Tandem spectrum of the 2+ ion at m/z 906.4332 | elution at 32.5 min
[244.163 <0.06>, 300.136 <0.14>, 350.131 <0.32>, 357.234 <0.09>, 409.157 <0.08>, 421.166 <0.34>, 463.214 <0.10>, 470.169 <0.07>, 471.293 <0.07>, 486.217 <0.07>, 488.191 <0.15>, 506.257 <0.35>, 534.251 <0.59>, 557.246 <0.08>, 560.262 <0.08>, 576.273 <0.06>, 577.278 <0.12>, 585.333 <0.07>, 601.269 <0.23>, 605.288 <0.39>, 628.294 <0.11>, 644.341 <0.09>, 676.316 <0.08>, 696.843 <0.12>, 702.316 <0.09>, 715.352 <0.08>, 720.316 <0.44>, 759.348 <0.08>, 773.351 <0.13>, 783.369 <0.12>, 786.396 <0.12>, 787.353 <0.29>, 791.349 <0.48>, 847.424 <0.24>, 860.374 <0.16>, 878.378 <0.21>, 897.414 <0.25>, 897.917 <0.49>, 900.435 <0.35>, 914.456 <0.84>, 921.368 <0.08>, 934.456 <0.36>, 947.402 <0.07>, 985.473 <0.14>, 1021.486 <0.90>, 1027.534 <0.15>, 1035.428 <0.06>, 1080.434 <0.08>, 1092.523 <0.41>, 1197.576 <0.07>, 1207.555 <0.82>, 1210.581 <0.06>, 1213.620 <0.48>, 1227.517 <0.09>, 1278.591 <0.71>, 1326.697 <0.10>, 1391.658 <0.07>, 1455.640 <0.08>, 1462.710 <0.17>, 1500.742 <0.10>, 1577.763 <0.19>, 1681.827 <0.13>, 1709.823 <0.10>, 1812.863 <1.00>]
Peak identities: y2 at 244.163; b3 at 350.131; b4 at 421.166; int(YDAL) at 463.214; y4 at 471.293; a5 at 506.257; b5 at 534.251; y5 at 585.333; b6 at 605.288; b7-18 at 702.316; b7 at 720.316; b8-18 at 773.351; b8 at 791.349; y7 at 847.424; b9-18 at 860.374; b9 at 878.378; precursor-18^2 at 897.414; precursor-17^2 at 897.917; y8 at 934.456; b10-18 at 947.402; y9 at 1021.486; b11 at 1080.434; y10 at 1092.523; y11 at 1207.555; b12 at 1227.517; y12 at 1278.591; y13 at 1391.658; y14 at 1462.710
Peptide: AYDALADASSDFNNLPK, 90%
Modifications: none
Calculated mass: 1810.8374 Da
Error: +8.0 ppm
Intensity explained: 58%
Backbone bonds with an ion: 12 of 16
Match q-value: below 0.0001
From protein: COP9 signalosome complex subunit 3 N-terminal helical repeats domain-containing protein (PDIGIT_LOCUS7715, A0A9W4UH73)
Protein positions: 334-350
Species: Periconia digitata
Neutral mass: 1810.852 Da

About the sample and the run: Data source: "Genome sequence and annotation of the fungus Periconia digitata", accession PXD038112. The origin of the sample is Periconia digitata. Recorded for this sample: strain: Y3 (CNCM I-4278); material: mycelium. enzyme=trypsin. Acquisition was done on timsTOF Pro.